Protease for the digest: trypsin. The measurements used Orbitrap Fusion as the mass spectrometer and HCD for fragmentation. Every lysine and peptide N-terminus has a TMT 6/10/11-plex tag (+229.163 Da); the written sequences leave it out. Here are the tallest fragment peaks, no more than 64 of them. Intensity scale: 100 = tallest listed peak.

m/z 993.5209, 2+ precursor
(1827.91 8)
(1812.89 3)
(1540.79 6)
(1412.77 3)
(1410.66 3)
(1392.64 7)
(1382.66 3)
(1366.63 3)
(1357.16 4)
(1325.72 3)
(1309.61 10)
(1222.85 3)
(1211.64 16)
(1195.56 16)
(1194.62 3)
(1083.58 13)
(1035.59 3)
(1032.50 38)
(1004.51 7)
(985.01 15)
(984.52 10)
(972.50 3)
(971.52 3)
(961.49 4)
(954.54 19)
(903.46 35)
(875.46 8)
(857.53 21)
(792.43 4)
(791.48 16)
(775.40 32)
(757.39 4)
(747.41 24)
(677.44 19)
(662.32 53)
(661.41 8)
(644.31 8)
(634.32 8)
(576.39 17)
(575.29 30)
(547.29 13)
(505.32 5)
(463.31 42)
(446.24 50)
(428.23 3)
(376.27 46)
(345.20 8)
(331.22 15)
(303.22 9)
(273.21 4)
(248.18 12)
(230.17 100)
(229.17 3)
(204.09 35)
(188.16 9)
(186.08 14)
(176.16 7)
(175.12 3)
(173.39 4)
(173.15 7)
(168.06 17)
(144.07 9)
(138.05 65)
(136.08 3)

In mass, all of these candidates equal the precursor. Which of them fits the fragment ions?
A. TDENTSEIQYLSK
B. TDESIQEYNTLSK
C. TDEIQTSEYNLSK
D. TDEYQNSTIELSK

Option B: TDESIQEYNTLSK.

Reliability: high, 99%
Peak assignments: 136.08 imm. Y; 230.17 intact tag; 303.22 a1; 331.22 b1; 376.27 y1; 428.23 b2-H2O; 446.24 b2; 463.31 y2; 547.29 a3; 575.29 b3; 576.39 y3; 634.32 a4; 644.31 b4-H2O; 662.32 b4; 677.44 y4; 747.41 a5; 757.39 b5-H2O; 775.40 b5; 791.48 y5; 875.46 a6; 903.46 b6; 954.54 y6; 984.52 precursor-H2O^2+; 985.01 precursor-NH3^2+; 1004.51 a7; 1032.50 b7; 1083.58 y7; 1194.62 y8-NH3; 1195.56 b8; 1211.64 y8; 1309.61 b9; 1382.66 a10; 1392.64 b10-H2O; 1410.66 b10; 1540.79 y11